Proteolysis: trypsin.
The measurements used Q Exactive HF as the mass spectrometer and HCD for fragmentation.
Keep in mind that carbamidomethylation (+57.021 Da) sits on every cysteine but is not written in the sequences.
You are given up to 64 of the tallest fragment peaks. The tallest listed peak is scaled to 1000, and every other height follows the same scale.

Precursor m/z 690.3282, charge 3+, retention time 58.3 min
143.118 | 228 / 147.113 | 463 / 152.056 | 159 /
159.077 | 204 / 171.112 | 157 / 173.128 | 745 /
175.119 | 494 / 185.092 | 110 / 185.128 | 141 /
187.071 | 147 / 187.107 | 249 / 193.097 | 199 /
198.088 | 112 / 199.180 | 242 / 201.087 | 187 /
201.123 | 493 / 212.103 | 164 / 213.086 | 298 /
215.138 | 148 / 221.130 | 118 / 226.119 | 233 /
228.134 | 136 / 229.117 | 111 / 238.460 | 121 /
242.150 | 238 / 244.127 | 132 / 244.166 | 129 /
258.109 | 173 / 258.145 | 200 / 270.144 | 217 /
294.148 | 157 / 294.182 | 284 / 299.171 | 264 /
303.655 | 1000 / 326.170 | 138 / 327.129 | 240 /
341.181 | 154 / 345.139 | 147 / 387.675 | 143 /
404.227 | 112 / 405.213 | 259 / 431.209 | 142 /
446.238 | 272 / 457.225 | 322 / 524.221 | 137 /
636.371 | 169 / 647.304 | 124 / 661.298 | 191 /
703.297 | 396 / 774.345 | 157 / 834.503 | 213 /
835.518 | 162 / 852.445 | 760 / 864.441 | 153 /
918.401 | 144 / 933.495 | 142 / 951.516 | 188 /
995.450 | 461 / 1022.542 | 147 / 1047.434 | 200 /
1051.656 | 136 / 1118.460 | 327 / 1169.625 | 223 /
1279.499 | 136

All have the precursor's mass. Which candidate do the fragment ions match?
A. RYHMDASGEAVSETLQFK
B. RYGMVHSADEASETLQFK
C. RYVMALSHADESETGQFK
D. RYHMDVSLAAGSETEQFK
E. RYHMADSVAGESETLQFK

RYHMDASGEAVSETLQFK, labeled A.

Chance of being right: 99%
Peaks accounted for: 852.445 y_7; 147.113 y_1; 703.297 b_5; 1118.460 b_10; 457.225 b_3; 294.182 y_2; 405.213 y_3-NH3; 1047.434 b_9; 258.145 internal AVS; 951.516 y_8; 258.109 internal GEA; 636.371 y_5; 774.345 b_6; 345.139 internal ASGE; 1022.542 y_9; 918.401 b_8; 387.675 b_6^2; 933.495 y_8-H2O; 524.221 b_9^2; 404.227 y_3-H2O; 229.117 b_3^2